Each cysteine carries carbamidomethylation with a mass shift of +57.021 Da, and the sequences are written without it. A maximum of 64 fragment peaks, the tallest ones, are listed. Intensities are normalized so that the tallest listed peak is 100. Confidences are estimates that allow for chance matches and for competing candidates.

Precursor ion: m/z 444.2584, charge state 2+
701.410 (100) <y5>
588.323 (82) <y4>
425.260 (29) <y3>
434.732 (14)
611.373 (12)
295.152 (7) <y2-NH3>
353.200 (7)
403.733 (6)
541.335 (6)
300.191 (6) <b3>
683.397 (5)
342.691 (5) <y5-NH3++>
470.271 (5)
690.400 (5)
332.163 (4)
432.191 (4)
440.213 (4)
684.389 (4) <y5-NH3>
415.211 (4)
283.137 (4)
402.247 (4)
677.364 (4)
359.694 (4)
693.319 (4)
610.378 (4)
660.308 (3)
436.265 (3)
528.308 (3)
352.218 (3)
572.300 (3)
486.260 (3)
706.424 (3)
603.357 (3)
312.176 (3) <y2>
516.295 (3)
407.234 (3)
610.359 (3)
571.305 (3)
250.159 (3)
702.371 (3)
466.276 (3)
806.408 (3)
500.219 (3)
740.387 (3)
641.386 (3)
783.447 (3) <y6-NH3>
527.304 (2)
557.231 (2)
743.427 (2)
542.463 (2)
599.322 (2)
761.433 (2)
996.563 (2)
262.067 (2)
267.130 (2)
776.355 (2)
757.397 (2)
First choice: SVLYLHR
P(correct): 0.90
Could also be: none
Molecular formula: C41H66N12O10
Monoisotopic mass: 886.5025 Da
Error: -0.3 ppm
Order taken from the database: S1-V2, H6-R7

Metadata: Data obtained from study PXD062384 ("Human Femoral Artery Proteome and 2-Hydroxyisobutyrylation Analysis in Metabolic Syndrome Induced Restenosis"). The analysed material came from Homo sapiens. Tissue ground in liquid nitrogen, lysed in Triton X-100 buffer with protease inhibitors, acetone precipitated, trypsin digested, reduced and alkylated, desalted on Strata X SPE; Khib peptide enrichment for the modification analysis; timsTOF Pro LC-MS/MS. The digesting enzyme was trypsin. These spectra were measured on timsTOF Pro. Charge deconvolution was applied to those fragments whose charge was readable.